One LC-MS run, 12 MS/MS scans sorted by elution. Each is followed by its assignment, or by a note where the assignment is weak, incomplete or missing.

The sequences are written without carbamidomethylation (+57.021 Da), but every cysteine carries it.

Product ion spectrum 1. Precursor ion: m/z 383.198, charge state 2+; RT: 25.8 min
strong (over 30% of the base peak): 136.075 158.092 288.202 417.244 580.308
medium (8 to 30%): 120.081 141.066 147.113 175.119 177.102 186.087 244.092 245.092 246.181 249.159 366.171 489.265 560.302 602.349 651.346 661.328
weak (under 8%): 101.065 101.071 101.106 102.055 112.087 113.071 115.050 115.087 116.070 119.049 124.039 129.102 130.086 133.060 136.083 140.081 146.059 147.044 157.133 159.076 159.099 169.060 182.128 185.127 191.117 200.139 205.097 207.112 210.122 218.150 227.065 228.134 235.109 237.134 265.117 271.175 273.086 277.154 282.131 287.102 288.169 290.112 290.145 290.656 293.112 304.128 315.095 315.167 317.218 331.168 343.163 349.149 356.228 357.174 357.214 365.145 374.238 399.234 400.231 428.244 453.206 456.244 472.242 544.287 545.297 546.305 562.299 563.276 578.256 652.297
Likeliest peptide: not identified

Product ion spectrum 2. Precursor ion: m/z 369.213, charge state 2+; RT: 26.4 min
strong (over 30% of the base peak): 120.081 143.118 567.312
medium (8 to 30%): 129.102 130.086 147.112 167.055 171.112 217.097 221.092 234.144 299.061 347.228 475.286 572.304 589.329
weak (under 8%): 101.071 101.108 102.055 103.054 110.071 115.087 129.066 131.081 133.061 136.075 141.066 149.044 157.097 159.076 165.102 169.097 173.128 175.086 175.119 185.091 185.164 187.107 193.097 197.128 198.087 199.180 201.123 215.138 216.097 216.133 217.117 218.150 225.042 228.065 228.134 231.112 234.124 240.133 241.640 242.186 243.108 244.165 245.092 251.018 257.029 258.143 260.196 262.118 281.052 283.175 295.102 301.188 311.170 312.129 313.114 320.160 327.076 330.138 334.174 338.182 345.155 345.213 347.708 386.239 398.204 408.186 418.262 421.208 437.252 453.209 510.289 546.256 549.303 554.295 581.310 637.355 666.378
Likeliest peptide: AVGYLSK, 95%
Monoisotopic mass: 736.4119 Da
Peaks accounted for: a_2 = 143.118 | y_5 = 567.312 | y_1-H2O = 129.102 | y_2 = 234.144 | y_1 = 147.112 | y_3 = 347.228 | y_1-NH3 = 130.086 | b_2 = 171.112 | Y immonium = 136.075 | GYL internal = 334.174 | y_2-H2O = 216.133 | y_6 = 666.378 | GYLS internal = 421.208 | y_4 = 510.289 | y_5-H2O = 549.303 | VGY internal = 320.160 | b_3 = 228.134 | K immonium = 101.108 | y_2-NH3 = 217.117

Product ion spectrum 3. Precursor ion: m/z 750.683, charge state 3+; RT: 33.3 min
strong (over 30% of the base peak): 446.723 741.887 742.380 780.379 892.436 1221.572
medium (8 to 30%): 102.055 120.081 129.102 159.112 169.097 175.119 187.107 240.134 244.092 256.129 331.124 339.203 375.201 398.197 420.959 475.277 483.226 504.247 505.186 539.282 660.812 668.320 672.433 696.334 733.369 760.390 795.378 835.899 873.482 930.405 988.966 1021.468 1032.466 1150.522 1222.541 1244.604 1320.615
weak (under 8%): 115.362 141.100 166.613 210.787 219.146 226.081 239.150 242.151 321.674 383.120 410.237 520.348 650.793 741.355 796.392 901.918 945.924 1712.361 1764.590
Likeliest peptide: unknown

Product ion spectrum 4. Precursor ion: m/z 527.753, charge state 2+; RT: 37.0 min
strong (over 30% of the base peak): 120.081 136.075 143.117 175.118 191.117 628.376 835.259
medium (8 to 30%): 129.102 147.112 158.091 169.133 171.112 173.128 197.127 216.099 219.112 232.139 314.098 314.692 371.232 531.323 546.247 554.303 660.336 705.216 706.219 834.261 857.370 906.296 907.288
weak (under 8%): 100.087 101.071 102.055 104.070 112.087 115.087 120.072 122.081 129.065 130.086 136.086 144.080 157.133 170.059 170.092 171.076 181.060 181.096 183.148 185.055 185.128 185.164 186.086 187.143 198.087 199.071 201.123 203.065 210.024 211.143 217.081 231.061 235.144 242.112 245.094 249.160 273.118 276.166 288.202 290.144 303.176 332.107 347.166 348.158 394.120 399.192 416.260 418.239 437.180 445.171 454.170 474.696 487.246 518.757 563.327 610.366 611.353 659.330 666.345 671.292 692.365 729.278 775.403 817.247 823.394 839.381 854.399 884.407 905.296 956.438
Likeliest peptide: TNM(ox)EFLQR, 90%
Monoisotopic mass: 1053.4913 Da
Peaks accounted for: F immonium = 120.081 | y_1 = 175.118 | y_1-NH3 = 158.091 | b_2 = 216.099 | y_4 = 563.327 | b_2-NH3 = 199.071 | Q immonium = 101.071 | y_5 = 692.365 | R-NH3 immonium = 112.087 | E immonium = 102.055 | y_6-CH4SO = 775.403 | b_2-H2O = 198.087 | y_3 = 416.260 | y_2 = 303.176

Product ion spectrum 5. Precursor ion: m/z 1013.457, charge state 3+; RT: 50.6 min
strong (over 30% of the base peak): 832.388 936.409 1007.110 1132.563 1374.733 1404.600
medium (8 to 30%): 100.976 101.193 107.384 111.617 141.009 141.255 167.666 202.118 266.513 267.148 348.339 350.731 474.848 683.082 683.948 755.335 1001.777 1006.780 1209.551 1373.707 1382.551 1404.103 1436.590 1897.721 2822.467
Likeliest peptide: unassigned

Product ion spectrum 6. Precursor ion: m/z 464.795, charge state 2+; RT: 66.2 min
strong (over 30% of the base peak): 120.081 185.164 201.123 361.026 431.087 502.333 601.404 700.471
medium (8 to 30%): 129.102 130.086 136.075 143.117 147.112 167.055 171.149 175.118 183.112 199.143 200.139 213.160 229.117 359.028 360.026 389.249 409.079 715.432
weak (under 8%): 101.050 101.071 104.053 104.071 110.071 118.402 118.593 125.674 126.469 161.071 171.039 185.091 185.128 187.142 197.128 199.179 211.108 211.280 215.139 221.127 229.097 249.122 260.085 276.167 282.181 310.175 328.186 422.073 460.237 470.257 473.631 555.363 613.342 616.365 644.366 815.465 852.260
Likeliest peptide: EVVVLLTR, 95%
Monoisotopic mass: 927.5753 Da
Peaks accounted for: y_4 = 502.333 | y_5 = 601.404 | a_2 = 201.123 | y_6 = 700.471 | y_3 = 389.249 | b_2 = 229.117 | y_1 = 175.118 | b_2-H2O = 211.108 | b_3-H2O = 310.175 | b_3 = 328.186 | y_2 = 276.167

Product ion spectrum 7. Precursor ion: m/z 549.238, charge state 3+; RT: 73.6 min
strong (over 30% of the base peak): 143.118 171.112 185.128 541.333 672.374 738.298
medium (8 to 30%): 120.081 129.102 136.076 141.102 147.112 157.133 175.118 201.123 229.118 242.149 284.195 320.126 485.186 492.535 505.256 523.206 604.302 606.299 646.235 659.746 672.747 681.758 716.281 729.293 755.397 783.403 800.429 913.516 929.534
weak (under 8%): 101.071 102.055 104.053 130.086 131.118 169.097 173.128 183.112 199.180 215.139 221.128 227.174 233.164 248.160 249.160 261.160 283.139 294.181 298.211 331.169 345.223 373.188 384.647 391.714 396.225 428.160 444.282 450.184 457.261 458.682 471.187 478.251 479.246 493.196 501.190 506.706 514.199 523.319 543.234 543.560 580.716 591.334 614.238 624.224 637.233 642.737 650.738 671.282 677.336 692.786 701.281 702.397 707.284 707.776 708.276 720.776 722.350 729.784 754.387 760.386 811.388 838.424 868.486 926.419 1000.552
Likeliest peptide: no reliable match

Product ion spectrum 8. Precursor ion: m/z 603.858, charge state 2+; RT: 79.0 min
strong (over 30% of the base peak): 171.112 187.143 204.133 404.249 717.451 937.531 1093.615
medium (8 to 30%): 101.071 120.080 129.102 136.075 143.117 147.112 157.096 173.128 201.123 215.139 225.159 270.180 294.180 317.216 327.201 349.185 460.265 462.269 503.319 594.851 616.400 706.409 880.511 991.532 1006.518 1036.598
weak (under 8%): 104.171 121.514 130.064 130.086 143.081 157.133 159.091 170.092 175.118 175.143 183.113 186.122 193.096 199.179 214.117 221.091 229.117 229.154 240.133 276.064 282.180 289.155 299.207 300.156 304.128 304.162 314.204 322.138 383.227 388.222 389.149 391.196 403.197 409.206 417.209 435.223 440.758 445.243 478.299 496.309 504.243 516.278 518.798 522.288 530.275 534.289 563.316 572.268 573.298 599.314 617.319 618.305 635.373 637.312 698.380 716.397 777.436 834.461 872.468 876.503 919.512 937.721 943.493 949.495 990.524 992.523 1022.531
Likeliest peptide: IGVFSTVDIKK, 55%
Peaks accounted for: y_8 = 937.531 | b_2 = 171.112 | y_10 = 1093.615 | y_1-H2O = 129.102 | y_4 = 503.319 | F immonium = 120.080 | y_1 = 147.112 | b_3 = 270.180 | a_2 = 143.117 | y_9 = 1036.598 | y_8-H2O^2 = 460.265 | precursor-H2O^2 = 594.851 | y_1-NH3 = 130.086 | b_10-NH3^2 = 522.288 | GVFS internal = 391.196 | VFST internal = 435.223 | y_8-H2O = 919.512 | GVF internal = 304.162 | y_9^2 = 518.798

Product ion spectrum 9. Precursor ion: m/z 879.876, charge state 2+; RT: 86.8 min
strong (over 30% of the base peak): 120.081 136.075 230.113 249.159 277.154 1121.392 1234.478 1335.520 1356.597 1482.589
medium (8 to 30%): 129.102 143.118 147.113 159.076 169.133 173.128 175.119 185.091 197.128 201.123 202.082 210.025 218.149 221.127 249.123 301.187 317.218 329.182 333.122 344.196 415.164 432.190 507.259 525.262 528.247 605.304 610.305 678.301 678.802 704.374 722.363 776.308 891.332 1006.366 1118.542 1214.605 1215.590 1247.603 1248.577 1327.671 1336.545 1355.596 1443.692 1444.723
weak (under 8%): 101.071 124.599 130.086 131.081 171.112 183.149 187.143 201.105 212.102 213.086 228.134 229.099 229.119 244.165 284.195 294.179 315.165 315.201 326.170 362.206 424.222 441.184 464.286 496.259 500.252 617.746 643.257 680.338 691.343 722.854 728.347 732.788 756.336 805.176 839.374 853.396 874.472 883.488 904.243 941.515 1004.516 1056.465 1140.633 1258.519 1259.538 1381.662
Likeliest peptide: not identified

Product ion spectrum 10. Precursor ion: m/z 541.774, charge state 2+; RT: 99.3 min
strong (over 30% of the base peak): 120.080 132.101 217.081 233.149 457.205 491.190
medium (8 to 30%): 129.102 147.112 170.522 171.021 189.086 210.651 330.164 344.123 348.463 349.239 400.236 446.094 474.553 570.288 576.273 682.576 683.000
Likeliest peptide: not identified

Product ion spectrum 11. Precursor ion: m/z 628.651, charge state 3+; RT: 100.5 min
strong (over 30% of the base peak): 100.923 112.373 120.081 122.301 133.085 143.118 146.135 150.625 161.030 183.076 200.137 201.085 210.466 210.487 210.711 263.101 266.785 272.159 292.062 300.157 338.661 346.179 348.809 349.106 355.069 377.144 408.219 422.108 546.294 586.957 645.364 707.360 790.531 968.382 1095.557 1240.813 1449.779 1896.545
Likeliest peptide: no reliable match

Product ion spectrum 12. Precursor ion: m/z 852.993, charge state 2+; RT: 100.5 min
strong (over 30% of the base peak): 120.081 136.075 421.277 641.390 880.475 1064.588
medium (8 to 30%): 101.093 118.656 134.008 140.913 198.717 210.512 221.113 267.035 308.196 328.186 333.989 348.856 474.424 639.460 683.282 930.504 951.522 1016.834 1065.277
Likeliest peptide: unknown

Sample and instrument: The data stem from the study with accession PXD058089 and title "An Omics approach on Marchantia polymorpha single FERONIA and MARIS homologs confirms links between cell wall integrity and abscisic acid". Sample from Marchantia polymorpha. Sample conditions: run type: fraction series; material: thallus with rhizoids; pooled conditions: Tak-1, Tak-2, Mpfer-1, Mpmri-1; extract: strong cation exchange fractionation; fraction: SCX fraction 6. Proteolytic enzyme: trypsin. The mass spectrometer used was Q Exactive Plus, with HCD as the fragmentation method.